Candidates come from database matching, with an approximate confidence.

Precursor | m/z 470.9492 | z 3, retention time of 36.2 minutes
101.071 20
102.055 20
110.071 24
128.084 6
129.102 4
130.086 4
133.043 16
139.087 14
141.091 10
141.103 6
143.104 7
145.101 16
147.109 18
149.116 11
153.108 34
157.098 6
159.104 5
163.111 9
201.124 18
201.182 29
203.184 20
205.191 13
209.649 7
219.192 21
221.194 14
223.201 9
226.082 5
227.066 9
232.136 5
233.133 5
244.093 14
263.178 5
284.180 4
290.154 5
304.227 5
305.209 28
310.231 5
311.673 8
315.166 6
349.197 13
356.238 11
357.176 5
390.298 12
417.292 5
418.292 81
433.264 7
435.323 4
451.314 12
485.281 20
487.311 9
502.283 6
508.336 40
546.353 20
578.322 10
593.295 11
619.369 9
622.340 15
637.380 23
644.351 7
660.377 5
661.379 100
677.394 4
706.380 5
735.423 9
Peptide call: [iTRAQ8plex]-LQDIEGK[iTRAQ8plex]
Confidence in the match: 99%
PTMs: an iTRAQ 8-plex tag on the N-terminus and an iTRAQ 8-plex tag on K7 | Chemical formula: C48[13C]14H107N15[15N]2O19 | Monoisotopic mass: 1409.8340 Da | Backbone bonds with an ion: 6 of 6 | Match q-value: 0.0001 | Observed mass: 1409.826 Da
Identified fragments: immonium Q at 101.071; immonium E at 102.055; cleaved tag at 305.209; internal QDI at 357.176; a1 at 390.298; b1 at 418.292; y1 at 451.314; y2 at 508.336; b2 at 546.353; y3-H2O at 619.369; y3 at 637.380; b3-NH3 at 644.351; b3 at 661.379

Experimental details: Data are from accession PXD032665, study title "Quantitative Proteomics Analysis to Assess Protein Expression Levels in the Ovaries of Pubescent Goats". Biological source: Capra hircus. Recorded for this sample: strain: Anhui white goat; material: ovary; itraq mix: prepubertal and pubertal ovaries. Protease used: trypsin. The instrument was Q Exactive HF.